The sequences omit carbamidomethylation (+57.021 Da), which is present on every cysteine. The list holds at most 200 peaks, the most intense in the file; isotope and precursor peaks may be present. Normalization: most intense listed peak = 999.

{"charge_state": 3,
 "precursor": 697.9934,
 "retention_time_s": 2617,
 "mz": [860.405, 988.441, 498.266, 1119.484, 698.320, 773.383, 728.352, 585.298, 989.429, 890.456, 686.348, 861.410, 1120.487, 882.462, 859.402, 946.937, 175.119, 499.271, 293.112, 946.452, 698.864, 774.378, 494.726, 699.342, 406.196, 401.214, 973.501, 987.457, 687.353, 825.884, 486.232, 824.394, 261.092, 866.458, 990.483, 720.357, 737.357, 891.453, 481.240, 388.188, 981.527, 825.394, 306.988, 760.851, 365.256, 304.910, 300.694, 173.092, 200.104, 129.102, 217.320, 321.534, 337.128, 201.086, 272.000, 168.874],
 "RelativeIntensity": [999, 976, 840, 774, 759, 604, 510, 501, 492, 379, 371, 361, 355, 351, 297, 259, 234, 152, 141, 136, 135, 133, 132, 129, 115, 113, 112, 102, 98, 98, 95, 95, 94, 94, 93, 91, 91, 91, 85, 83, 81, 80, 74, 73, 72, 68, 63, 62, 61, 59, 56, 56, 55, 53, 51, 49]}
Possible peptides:
1. RAQ(+0.98)ELEMEMLSSTSPPER (confidence 0.99)
Calculated monoisotopic mass: 2090.9613 Da
Matched intensity: 62%
Cleavages seen: 12 of 17
Organism: Homo sapiens
Assigned peaks:
173.092,internal-AQ(+0.98)-CO
175.119,y1
201.086,internal-AQ(+0.98)
261.092,internal-EM
401.214,y3
481.240,y4-NH3
486.232,b4
494.726,b8++
498.266,y4
499.271,y4 isotope
585.298,y5
686.348,y6
687.353,y6 isotope
728.352,b6
773.383,y7
859.402,b7
860.405,y8
861.410,y8 isotope
973.501,y9
988.441,b8
1119.484,b9
1120.487,b9 isotope

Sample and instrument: Derived from Homo sapiens. Proteolysis was carried out with trypsin. Fragmentation used: HCD.